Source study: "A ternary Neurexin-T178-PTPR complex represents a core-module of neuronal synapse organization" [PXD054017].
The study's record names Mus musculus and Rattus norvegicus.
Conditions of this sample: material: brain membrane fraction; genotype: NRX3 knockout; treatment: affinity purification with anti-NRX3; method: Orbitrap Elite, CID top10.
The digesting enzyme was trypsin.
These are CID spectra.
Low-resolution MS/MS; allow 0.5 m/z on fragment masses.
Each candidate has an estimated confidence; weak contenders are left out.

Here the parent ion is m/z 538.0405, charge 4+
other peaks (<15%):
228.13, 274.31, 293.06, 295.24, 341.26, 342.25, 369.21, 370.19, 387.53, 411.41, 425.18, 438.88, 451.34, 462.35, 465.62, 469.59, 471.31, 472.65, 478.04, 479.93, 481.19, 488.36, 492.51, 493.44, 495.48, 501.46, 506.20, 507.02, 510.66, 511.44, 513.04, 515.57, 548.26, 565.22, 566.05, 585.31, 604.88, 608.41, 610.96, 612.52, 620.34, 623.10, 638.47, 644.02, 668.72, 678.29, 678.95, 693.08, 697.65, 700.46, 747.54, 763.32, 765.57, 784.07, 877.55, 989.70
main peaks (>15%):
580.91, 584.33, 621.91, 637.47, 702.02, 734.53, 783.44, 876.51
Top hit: KQDVIYELIQT[Formyl]ELHHVR
Confidence in the match: medium, 80%
Measured neutral mass: 2148.133 Da
Ion assignments: 274.31 y2, 411.41 y3, 438.88 b7^2, 471.31 b4, 495.48 b8^2, 515.57 y8-H2O^2, 548.26 y4, 580.91 y9^2, 584.33 b5, 585.31 b5 isotope, 637.47 y10^2, 702.02 y11^2, 747.54 b6, 783.44 y12^2, 876.51 b7, 877.55 b7 isotope, 989.70 b8